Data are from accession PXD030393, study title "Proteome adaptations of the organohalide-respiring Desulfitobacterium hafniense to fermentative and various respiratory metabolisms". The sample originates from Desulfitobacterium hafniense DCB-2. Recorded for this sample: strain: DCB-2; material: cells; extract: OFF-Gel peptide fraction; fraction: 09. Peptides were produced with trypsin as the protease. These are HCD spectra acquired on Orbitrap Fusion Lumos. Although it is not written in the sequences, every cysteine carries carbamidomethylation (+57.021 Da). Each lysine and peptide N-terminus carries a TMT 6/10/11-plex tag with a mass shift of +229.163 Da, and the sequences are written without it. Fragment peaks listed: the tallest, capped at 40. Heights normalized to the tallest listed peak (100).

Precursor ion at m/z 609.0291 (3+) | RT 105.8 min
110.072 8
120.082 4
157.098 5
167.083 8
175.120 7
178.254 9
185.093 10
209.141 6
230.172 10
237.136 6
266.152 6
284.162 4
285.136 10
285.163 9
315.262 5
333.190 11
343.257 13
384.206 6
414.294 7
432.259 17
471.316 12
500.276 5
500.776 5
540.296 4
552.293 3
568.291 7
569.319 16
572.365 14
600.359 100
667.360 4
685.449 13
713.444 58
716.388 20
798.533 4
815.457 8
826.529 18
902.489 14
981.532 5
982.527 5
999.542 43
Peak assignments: {"y1": 175.120, "y3": 333.190, "y4": 432.259, "y5": 569.319, "y5^2": 285.163, "y6": 716.388, "y7": 815.457, "y8": 902.489, "y9": 999.542, "y9^2": 500.276, "b1": 343.257, "b2": 414.294, "b3": 471.316, "b4": 600.359, "b5": 713.444, "b6": 826.529, "y5-NH3": 552.293, "y9-H2O": 981.532, "a1": 315.262, "a4": 572.365, "a5": 685.449, "a6": 798.533, "int PS-CO": 157.098, "int PS-H2O": 167.083, "int PS": 185.093, "int HV-CO": 209.141, "int HV": 237.136, "int PSV-H2O": 266.152, "int PSV": 284.162, "int FH": 285.136, "int VFH": 384.206, "int PSVFH": 568.291, "int PSVFHV": 667.360, "imm. H": 110.072, "imm. F": 120.082, "cleaved tag": 230.172, "y9^2+i": 500.776, "y9-H2O+i": 982.527}
Possible identities:
- IAGELLPSVFHVSAR (99%)
Precursor mass error: +10.6 ppm | Explained intensity: 98% | Bonds covered: 13 of 14 | Taxon: Desulfitobacterium hafniense | Precursor neutral mass: 1824.065 Da | Order not fixed by the main ion series: S13-A14